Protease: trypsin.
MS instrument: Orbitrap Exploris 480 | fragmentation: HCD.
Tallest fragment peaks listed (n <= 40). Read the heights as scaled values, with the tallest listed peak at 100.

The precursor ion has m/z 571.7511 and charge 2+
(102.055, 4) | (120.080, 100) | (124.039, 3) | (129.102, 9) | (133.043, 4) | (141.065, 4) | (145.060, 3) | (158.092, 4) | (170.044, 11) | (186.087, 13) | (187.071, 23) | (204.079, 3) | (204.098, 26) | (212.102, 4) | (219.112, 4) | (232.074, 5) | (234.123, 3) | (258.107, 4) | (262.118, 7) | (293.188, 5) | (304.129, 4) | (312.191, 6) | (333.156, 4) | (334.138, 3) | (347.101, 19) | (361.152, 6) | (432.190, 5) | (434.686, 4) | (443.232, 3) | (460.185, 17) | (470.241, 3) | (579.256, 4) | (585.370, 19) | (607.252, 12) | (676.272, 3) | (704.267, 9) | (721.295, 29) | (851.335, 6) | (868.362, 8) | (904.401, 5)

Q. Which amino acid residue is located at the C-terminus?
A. Alanine, i.e. A.

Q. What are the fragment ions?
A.
* 204.098 = y2 +NA
* 232.074 = b2 +C(+57.02)A
* 347.101 = b3 +D
* 460.185 = b4 +L
* 607.252 = b5 +F
* 721.295 = b6 +N
* 868.362 = b7 +F
* 186.087 = y2-H2O
* 187.071 = y2-NH3
* 258.107 = y3-NH3
* 704.267 = b6-NH3
* 851.335 = b7-NH3
* 133.043 = a1
* 204.079 = a2
* 432.190 = a4
* 579.256 = a5
* 219.112 = internal FA
* 234.123 = internal FN-CO
* 262.118 = internal FN
* 333.156 = internal NFA
* 120.080 = imm(F)

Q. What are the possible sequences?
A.
1. C(+57.02)ADLFNFANA, probability 99%

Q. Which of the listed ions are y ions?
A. y2.

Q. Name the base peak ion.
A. Assignment for m/z 120.080: imm(F), i.e. the immonium ion of phenylalanine.